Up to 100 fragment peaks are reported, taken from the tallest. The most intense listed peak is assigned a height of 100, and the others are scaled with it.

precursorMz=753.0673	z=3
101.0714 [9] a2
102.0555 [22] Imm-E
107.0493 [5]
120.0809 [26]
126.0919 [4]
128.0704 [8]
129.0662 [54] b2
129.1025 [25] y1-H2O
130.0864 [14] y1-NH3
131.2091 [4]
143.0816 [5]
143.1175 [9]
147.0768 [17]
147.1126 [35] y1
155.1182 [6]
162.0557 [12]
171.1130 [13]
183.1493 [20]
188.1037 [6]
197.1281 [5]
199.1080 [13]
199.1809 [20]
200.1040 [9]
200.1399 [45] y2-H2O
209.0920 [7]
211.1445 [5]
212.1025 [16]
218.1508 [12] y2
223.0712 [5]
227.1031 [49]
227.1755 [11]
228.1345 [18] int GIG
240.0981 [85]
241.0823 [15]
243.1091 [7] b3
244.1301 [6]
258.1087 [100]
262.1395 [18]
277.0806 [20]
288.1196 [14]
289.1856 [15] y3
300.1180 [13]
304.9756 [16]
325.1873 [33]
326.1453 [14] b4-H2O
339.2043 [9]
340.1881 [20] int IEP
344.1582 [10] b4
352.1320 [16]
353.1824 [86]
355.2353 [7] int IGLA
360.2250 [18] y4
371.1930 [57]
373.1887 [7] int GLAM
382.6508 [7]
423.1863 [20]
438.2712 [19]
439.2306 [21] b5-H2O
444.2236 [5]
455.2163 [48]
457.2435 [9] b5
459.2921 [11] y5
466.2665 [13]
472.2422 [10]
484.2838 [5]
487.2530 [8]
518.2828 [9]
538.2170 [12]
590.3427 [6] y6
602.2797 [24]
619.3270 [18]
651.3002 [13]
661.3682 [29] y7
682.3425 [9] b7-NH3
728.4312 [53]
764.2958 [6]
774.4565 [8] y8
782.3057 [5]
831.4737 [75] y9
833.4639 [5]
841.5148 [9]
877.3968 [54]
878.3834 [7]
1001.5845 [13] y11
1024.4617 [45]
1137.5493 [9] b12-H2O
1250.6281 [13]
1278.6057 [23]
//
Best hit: AGNTIIEPTSGNTGIGLAMVAAAK
ID confidence: 99%
Competing matches: -
Elemental formula: C96H165N27O33S | Error: +0.7 ppm | Intensity explained: 30% | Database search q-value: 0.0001 | Order not shown by the fragments: A1-G2, I6-T13, G14-I15

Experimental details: The biological material was derived from Bacillus subtilis subsp. subtilis str. 168. The sample: strain: 168. Enzyme used for proteolysis: trypsin. Note that the instrument was Q Exactive.